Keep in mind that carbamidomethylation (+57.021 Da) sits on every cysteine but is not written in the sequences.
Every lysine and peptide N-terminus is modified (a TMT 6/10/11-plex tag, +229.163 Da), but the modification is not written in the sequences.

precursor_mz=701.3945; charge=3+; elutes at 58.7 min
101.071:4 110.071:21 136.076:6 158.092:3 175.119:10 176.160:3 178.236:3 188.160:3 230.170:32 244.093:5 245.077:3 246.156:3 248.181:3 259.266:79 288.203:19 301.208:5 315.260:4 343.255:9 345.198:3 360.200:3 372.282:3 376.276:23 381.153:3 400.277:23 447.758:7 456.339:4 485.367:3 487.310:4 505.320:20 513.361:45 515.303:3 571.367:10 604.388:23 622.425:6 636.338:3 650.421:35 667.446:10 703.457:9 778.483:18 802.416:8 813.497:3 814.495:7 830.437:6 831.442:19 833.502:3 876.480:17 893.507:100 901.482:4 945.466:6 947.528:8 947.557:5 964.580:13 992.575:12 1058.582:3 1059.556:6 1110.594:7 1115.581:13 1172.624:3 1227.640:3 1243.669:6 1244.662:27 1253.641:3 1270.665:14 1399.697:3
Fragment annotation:
y1+ +K	376.276
y2+ +E	505.320
y3+ +V	604.388
y4+ +V	703.457
y6+ +DE	947.528
y7+ +Y	1110.594
y13++	901.482
b1+ +A	301.208
b2+ +V	400.277
b3+ +I	513.361
b4+ +H	650.421
b5+ +Q	778.483
b6+ +D	893.507
b7+ +V	992.575
b9+ +YD	1270.665
b10+ +E	1399.697
y2-H2O+	487.310
y5-H2O+	814.495
b6-NH3+	876.480
b9-NH3+	1253.641
a2+	372.282
a3+	485.367
a4+	622.425
a7+	964.580
internal QD	244.093
internal DE	245.077
internal HQD	381.153
Imm-Q	101.071
Imm-H	110.071
Imm-Y	136.076
whole tag	230.170
Candidates:
#1 AVIHQDVYDEVVEK, probability 0.90
PTMs: only the fixed ones
Calculated mass: 2101.1461 Da
Mass error: +7.4 ppm
Matched intensity: 62%
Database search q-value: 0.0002
Order not fixed by the main ion series: none

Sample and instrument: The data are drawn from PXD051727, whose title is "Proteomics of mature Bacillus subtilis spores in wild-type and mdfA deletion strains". Source species: Bacillus subtilis PY79. Sample details: strain: PY79; material: mature spores; extract: high pH reversed-phase peptide fraction; fraction: 2. The protease used was trypsin. Acquired on Orbitrap Fusion.